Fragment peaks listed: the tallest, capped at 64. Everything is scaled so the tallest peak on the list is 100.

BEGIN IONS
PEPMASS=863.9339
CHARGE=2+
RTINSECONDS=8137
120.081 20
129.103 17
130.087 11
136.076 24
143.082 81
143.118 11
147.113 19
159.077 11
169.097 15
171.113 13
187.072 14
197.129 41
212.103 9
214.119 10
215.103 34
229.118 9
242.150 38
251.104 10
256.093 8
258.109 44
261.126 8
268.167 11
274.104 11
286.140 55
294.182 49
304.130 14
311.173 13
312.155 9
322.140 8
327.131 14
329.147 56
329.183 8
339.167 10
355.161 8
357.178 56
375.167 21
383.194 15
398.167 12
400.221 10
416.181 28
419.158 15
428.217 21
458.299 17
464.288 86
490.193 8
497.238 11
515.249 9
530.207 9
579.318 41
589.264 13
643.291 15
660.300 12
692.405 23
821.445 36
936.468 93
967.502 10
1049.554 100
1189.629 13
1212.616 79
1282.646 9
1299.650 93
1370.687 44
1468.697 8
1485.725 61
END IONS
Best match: AAVDASYIDEIDGLFK, probability 0.99
PTMs: none | Bond coverage: 13 of 15 | Source protein: Testis-expressed protein 12 (Tex12, Q9CR81) | Location: 79-94 | Taxon: Mus musculus | Neutral mass: 1725.853 Da | Order not fixed by the main ion series: G13-L14
Annotated peaks:
120.08 → imm F
129.10 → y1-H2O
130.09 → y1-NH3
136.08 → imm Y
143.08 → b2
143.12 → internal AV-CO
147.11 → y1
159.08 → internal AS
171.11 → internal AV
187.07 → internal DA
215.10 → internal VD
229.12 → internal ID
242.15 → b3
251.10 → internal SY
256.09 → internal DAS-H2O
274.10 → internal DAS
286.14 → internal AVD
294.18 → y2
304.13 → internal ASY-H2O
322.14 → internal ASY
329.18 → a4
339.17 → b4-H2O
357.18 → b4
400.22 → a5
428.22 → b5
464.29 → y4
497.24 → b6-H2O
515.25 → b6
579.32 → y5
660.30 → b7-H2O
692.41 → y6
821.45 → y7
936.47 → y8
1049.55 → y9
1212.62 → y10
1299.65 → y11
1370.69 → y12
1468.70 → y13-NH3
1485.73 → y13

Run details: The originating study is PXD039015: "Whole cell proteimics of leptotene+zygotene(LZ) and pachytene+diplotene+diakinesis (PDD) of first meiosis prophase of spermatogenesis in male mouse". Sample from Mus musculus. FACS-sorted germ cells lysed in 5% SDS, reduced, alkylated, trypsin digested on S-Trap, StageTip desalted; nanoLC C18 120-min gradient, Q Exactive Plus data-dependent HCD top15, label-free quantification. Proteolysis: trypsin. Fragment spectra were generated by HCD and measured on Q Exactive Plus.